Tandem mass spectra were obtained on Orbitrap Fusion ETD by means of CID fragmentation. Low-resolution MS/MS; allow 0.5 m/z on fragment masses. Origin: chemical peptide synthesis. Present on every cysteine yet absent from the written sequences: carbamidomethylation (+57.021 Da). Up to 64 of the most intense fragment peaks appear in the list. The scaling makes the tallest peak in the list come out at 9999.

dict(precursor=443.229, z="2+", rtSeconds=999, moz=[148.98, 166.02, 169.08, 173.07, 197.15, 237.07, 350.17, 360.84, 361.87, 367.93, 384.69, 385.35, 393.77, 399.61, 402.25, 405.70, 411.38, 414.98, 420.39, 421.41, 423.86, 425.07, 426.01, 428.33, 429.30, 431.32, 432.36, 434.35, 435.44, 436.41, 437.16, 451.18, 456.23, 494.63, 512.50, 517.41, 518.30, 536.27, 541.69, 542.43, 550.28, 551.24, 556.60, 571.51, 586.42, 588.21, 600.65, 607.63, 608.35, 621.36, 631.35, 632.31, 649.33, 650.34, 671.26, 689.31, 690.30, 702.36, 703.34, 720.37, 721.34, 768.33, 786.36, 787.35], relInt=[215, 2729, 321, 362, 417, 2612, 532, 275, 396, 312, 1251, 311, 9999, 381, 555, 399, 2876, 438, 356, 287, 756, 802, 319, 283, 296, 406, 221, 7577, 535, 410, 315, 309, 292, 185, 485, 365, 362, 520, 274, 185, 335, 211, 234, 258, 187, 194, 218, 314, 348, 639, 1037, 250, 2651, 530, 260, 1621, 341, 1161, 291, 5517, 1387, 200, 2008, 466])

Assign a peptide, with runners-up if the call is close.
{"VPTHTLAM[Oxidation]": 0.99}

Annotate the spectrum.
y_1 (166.02) | a_2 (169.08) | b_2 (197.15) | y_2 (237.07) | y_3 (350.17) | y_7-H2O(2+) (384.69) | y_7(2+) (393.77) | p-H2O(2+) (434.35) | y_4 (451.18) | b_5 (536.27) | y_5 (588.21) | a_6 (621.36) | b_6-H2O (631.35) | b_6-H2O+i (632.31) | b_6 (649.33) | b_6+i (650.34) | y_6-H2O (671.26) | y_6 (689.31) | y_6+i (690.30) | b_7-H2O (702.36) | b_7-H2O+i (703.34) | b_7 (720.37) | b_7+i (721.34) | y_7-H2O (768.33) | y_7 (786.36) | y_7+i (787.35)

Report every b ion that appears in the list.
b2, b5, b6 and b7.

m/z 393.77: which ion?
The signal at m/z 393.77 corresponds to y_7(2+), namely the last 7 residues (PTHTLAM), charge 2+.

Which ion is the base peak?
m/z 393.77, ion y_7(2+), the last 7 residues (PTHTLAM), charge 2+.

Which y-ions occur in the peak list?
y1, y2, y3, y4, y5, y6 and y7.